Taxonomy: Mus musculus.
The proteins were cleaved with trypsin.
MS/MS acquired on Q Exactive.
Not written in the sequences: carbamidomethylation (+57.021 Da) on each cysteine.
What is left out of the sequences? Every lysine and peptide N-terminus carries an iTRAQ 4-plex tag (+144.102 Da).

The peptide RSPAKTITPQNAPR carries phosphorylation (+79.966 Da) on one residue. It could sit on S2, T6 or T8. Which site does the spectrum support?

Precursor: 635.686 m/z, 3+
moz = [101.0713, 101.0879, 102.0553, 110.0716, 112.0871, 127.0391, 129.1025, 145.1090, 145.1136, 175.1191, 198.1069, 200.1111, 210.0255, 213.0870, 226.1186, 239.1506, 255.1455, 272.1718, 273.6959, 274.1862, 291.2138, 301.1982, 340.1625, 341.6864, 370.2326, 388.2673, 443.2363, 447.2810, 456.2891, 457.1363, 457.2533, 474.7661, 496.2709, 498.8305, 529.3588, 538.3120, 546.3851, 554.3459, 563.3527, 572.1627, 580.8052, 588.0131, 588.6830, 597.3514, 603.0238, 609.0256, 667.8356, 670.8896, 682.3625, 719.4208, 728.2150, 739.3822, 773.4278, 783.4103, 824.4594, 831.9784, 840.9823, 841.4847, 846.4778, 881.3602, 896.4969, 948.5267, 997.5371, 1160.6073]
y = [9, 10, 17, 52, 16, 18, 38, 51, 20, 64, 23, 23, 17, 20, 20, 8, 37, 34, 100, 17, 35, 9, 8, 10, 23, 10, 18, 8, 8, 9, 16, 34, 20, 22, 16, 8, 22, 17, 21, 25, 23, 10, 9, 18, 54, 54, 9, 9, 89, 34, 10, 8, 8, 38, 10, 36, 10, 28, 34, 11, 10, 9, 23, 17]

A modification at S2 accounts for y(11)^2 at 670.8896, y(12)^2 at 719.4208 and y(9) at 997.5371, whereas one at T6 does not. Supporting ion data: y(12)^2 at 719.4208, y(7) at 783.4103 and y(9) at 997.5371. Fit: S2, not T8. site: S2 | peptide: RS(ph)PAKTITPQNAPR.

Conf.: confident
Explained peaks: 175.1191 -> y(1) | 272.1718 -> y(2) | 457.2533 -> y(4) | 682.3625 -> y(6) | 341.6864 -> y(6)^2 | 783.4103 -> y(7) | 896.4969 -> y(8) | 997.5371 -> y(9) | 670.8896 -> y(11)^2 | 719.4208 -> y(12)^2 | 255.1455 -> y(2)-17 | 370.2326 -> b(2)-98 | 456.2891 -> b(6)-98^2 | 496.2709 -> b(6)-18^2 | 563.3527 -> b(8)-98^2 | 603.0238 -> precursor-98^3 | 340.1625 -> internal-PQN | 101.0713 -> immonium Q | 112.0871 -> immonium R-17 | 145.1090 -> cleaved tag